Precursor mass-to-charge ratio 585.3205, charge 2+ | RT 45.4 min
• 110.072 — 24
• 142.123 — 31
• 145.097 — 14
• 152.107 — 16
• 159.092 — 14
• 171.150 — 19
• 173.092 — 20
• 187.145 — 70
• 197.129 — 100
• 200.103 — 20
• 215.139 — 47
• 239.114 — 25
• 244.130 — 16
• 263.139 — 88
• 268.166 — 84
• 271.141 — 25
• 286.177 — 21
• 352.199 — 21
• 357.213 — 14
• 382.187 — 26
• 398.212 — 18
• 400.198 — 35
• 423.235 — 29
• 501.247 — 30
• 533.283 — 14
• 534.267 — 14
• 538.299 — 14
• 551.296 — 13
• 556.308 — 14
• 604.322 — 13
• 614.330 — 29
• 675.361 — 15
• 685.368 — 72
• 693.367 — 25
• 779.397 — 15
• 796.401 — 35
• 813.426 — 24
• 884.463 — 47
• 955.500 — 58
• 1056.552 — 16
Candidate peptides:
1) LTAAQALTHPF | high
Modified residues: none
Chemical formula: C54H84N14O15
Theoretical neutral mass: 1168.6241 Da
Protein: Mitogen-activated protein kinase 13 (MAPK13, O15264)
Protein positions: 297-307
Protein's organism: Homo sapiens
Precursor neutral mass: 1168.626 Da
Order not fixed by the main ion series: P10-F11
Peaks accounted for: 263.139 [y2], 400.198 [y3], 501.247 [y4], 614.330 [y5], 685.368 [y6], 813.426 [y7], 884.463 [y8], 955.500 [y9], 1056.552 [y10], 215.139 [b2], 286.177 [b3], 357.213 [b4], 556.308 [b6], 382.187 [y3-H2O], 796.401 [y7-NH3], 398.212 [y7-H2O^2], 197.129 [b2-H2O], 268.166 [b3-H2O], 538.299 [b6-H2O], 187.145 [a2], 145.097 [internal TA-CO], 173.092 [internal TA], 200.103 [internal AQ], 239.114 [internal TH], 244.130 [internal TAA], 271.141 [internal AAQ], 352.199 [internal LTH], 423.235 [internal ALTH], 110.072 [immonium H]

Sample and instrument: The sample material stems from Homo sapiens. The spectra were recorded with HCD fragmentation.